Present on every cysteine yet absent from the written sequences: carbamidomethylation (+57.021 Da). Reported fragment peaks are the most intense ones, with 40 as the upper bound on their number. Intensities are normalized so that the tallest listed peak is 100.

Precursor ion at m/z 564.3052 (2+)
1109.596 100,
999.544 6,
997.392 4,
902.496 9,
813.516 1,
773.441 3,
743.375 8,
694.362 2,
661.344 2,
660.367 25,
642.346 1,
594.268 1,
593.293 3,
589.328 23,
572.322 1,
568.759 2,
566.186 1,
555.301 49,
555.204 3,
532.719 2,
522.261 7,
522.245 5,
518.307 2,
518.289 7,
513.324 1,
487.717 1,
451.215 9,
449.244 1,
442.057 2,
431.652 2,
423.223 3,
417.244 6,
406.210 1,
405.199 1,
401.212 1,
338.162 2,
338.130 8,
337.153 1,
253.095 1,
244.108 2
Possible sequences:
1) QPELAATLER [secure, 99%]
Mods: none
Chemical formula: C48H82N14O17
Calculated mass: 1126.5982 Da
Error: -2.1 ppm
Share of listed intensity explained: 51%
Bond coverage: 7 of 9
Protein: Glutathione hydrolase proenzyme (CCNA_00103, A0A0H3C2R7)
Position in protein: 208-217
Taxon: Caulobacter vibrioides
Annotation: 337.15 is b3-H2O | 338.13 is b3-NH3 | 417.24 is y3 | 451.22 is b4-NH3 | 518.29 is y4 | 522.26 is b5-NH3 | 555.30 is parent-H2O++ | 589.33 is y5 | 593.29 is b6-NH3 | 642.35 is y6-H2O | 660.37 is y6 | 773.44 is y7 | 902.50 is y8 | 999.54 is y9

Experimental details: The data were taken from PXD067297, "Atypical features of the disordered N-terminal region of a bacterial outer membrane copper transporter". Taxon: Caulobacter vibrioides NA1000. Cleavage enzyme: trypsin. Measurements were performed with timsTOF Pro as the instrument.